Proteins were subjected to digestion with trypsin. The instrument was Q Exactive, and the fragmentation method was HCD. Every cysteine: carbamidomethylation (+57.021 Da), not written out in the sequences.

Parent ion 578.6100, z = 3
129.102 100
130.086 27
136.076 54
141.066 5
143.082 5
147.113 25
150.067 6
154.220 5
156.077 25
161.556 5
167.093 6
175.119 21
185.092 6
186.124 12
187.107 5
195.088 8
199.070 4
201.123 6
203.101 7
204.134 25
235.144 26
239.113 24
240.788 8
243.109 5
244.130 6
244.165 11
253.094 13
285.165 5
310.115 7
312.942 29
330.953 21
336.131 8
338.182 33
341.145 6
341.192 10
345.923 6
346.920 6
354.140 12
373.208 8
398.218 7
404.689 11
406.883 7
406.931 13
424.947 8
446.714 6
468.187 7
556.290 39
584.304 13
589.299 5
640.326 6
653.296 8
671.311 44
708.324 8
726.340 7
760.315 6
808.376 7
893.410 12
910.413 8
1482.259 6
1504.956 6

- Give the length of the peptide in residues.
  The peptide has 17 residues.

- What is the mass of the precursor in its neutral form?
  1732.808 Da, which is the difference m/z − 1.00728 multiplied by 3.

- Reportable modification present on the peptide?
  No, none to report.

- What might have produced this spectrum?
  TDHTTVAVTHDGTGHGK, probability 0.99

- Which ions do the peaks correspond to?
  129.102: y1-H2O
130.086: y1-NH3
147.113: y1
186.124: y2-H2O
187.107: y2-NH3
199.070: b2-H2O
204.134: y2
310.115: internal-HDG
336.131: b3-H2O
338.182: internal-VTH
341.192: y3
354.140: b3
373.208: internal-TTVA
398.218: y4
404.689: y8 2+
556.290: y6
640.326: y13 2+
653.296: y7-H2O
671.311: y7
708.324: b7-H2O
726.340: b7
808.376: y8